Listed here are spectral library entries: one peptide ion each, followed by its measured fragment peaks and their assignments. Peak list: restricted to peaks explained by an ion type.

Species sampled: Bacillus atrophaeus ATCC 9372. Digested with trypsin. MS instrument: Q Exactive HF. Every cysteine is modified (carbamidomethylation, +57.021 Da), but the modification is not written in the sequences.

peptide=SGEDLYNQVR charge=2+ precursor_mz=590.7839
86.10   43 immonium L/I
102.06   20 immonium E
136.07   12 immonium Y
145.06   32 b2
175.12   31 y1
274.10   17 b3
274.19   12 y2
371.12   11 b4-H2O
389.13   27 b4
402.24   10 y3
516.29   51 y4
679.35   100 y5
792.43   29 y6
907.46   36 y7
Conf.: 0.99